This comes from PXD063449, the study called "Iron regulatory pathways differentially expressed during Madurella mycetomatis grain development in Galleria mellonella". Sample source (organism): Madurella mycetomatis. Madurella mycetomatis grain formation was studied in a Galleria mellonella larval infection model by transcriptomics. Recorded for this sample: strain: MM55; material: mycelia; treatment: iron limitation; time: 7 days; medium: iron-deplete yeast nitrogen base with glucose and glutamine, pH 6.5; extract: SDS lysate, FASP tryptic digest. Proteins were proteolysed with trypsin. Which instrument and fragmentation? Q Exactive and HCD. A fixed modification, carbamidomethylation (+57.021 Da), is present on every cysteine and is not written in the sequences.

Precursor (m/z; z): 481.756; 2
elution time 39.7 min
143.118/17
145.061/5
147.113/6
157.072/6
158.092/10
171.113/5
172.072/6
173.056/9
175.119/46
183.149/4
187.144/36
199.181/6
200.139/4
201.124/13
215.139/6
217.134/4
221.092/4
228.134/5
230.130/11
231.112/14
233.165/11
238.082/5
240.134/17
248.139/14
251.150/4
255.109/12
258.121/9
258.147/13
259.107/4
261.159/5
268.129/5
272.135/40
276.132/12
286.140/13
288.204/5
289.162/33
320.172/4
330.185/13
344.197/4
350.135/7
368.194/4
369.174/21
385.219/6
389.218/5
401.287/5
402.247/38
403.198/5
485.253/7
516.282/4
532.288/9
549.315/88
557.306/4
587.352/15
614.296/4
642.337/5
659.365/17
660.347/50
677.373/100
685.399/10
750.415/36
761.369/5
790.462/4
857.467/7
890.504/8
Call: DGIQFINR - confident
Modifications: none
Elemental formula: C42H67N13O13
Explained intensity: 60%
Bonds covered: 6 of 7
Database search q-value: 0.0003
Protein match: Protein transport protein Sec61 subunit gamma (MMYC01_203176, A0A175W368)
Position in protein: 18-25
Protein's organism: Madurella mycetomatis
Precursor neutral mass: 961.497 Da
Marked peaks: 175.119 = y(1); 289.162 = y(2); 402.247 = y(3); 549.315 = y(4); 677.373 = y(5); 790.462 = y(6); 173.056 = b(2); 286.140 = b(3); 158.092 = y(1)-NH3; 272.135 = y(2)-NH3; 385.219 = y(3)-NH3; 532.288 = y(4)-NH3; 660.347 = y(5)-NH3; 268.129 = b(3)-H2O; 145.061 = a(2); 258.147 = a(3); 143.118 = GI-CO internal; 171.113 = GI internal; 200.139 = IN-CO internal; 228.134 = IN internal; 233.165 = FI-CO internal; 248.139 = QF-CO internal; 261.159 = FI internal; 276.132 = QF internal; 389.218 = IQF internal